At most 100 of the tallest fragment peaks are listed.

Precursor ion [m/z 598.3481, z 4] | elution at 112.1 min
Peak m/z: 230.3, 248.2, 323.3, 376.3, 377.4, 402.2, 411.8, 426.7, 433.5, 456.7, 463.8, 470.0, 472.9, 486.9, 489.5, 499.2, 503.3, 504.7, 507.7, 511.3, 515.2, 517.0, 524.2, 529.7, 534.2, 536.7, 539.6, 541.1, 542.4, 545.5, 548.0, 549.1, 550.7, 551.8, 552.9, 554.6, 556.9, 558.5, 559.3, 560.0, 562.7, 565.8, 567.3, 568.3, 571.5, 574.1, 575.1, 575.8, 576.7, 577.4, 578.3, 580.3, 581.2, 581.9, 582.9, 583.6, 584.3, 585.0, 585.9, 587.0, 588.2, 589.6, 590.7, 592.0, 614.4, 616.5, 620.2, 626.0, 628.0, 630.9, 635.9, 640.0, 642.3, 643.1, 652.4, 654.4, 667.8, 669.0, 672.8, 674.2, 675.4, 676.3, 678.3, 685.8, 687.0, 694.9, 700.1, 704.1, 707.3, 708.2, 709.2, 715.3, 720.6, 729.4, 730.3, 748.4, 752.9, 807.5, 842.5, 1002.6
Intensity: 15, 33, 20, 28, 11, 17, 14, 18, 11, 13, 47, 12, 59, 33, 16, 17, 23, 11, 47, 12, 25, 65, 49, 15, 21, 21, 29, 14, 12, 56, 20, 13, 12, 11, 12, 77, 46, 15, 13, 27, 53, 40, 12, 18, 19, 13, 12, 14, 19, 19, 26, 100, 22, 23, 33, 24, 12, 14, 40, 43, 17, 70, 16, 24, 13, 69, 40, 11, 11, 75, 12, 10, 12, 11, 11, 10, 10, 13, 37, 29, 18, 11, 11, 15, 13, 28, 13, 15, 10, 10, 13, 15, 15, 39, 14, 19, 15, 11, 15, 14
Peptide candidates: {"(tmt)-RELPVLWHQC(cam)LLTLVQR": "95%"}
Mods: a TMT 6/10/11-plex tag on the N-terminus and carbamidomethylation on C10
Share of listed intensity explained: 18%
Bond coverage: 7 of 16
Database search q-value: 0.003
Species: Homo sapiens
Neutral mass: 2389.363 Da
Order not fixed by the main ion series: R1-W7, T13-L14, V15-R17
Annotated peaks:
402.2  y3
463.8  b9(3+)
515.2  y4 or b2
562.7  b7(2+)
565.8  y9(2+)
616.5  y5
630.9  b8(2+)
694.9  b9(2+)
729.4  y6
730.3  y6 isotope
842.5  y7
1002.6  y8

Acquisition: The sample comes from Homo sapiens. The sample: material: cells; health: high grade serous ovarian cancer; extract: acetyl-lysine peptide enrichment (acetylome); multiplexed conditions: cell line pairs (platinum-sensitive and resistant), carboplatin 8 h, 24 h or vehicle, plus bridge channel. Enzyme: trypsin. Acquired on Orbitrap Fusion with CID. Fragment m/z values are accurate only to about 0.5.